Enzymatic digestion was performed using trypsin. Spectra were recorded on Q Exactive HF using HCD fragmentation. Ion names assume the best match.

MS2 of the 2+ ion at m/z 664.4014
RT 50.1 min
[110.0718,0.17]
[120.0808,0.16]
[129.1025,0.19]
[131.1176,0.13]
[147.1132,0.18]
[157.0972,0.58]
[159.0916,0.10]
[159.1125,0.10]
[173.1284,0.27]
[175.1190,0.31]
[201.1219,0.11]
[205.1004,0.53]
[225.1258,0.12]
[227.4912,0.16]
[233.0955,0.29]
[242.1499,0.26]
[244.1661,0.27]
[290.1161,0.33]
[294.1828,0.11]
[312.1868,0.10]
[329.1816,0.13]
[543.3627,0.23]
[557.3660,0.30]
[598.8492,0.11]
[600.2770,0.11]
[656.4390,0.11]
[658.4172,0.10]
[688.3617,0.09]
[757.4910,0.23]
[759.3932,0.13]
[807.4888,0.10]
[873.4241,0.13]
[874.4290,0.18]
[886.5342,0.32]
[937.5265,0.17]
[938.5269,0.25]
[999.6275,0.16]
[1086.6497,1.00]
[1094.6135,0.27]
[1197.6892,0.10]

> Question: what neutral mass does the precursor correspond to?
The m/z less the proton mass (1.00728), all multiplied by 2, is 1326.788 Da.

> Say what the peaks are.
y1 +R 175.1190 | y5 543.3627 | y6 +L 656.4390 | y7 +T 757.4910 | y8 +E 886.5342 | y9 +L 999.6275 | y10 +S 1086.6497 | b2 +IQ 242.1499 | b3 +S 329.1816 | y11-NH3 1197.6892 | y11-H2O++ 598.8492 | b2-NH3 225.1258

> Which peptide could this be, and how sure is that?
IQSLETLGVLVR
Assignment confidence: 0.99

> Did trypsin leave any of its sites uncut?
The peptide contains none.